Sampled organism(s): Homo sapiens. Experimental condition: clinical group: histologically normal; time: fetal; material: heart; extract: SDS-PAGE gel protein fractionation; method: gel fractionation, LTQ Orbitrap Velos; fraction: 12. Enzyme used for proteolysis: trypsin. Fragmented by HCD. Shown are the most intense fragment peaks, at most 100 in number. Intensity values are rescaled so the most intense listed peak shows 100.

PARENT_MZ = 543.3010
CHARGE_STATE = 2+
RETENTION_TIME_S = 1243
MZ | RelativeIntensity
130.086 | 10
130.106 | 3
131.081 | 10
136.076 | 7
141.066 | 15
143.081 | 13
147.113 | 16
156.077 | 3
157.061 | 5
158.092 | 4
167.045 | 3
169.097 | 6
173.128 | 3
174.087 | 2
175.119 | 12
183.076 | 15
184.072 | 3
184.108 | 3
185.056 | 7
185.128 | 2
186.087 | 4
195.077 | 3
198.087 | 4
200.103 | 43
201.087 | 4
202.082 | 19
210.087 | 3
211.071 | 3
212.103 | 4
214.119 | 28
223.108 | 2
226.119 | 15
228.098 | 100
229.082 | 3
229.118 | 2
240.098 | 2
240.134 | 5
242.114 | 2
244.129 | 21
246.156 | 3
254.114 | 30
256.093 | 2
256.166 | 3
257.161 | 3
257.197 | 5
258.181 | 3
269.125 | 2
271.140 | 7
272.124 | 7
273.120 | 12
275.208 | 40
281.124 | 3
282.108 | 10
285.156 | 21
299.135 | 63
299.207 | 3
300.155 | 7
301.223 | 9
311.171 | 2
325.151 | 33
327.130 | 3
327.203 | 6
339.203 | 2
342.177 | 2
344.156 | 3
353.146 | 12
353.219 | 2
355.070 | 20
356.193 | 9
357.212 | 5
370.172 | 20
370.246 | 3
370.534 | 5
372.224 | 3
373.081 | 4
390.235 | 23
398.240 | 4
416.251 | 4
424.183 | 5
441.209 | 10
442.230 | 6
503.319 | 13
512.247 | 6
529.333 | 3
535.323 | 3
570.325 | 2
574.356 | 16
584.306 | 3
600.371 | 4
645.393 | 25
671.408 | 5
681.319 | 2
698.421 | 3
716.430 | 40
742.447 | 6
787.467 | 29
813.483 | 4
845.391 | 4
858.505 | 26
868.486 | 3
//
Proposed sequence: [+42.0106]-ANAAAAALDKK
ID confidence: confident
PTMs: acetylation on the N-terminus
Calculated mass: 1084.5877 Da
Precursor error: -0.2 ppm
Cleavages seen: 9 of 10
Protein match: Putative uncharacterized protein MYH16 (MYH16, Q9H6N6)
Protein positions: 598-608
Taxon: Homo sapiens
Measured neutral mass: 1084.587 Da
Marked peaks:
y1+ 147.113
y2+ 275.208
y3+ 390.235
y4+ 503.319
y5+ 574.356
y6+ 645.393
y7+ 716.430
y8+ 787.467
y9+ 858.505
b2+ 228.098
b3+ 299.135
b4+ 370.172
b5+ 441.209
b6+ 512.247
y1-NH3+ 130.086
y2-H2O+ 257.197
y2-NH3+ 258.181
y3-H2O+ 372.224
y7-H2O+ 698.421
b2-H2O+ 210.087
b2-NH3+ 211.071
b3-H2O+ 281.124
b3-NH3+ 282.108
b4-NH3+ 353.146
b5-NH3+ 424.183
a2+ 200.103
a3+ 271.140
a4+ 342.177
AA internal 143.081
NA-CO internal 158.092
AL internal 185.128
NA internal 186.087
AAA internal 214.119
LD internal 229.118
DK internal 244.129
AAL internal 256.166
AAAA internal 285.156
ALD internal 300.155
AAAL internal 327.203
LDK internal 357.212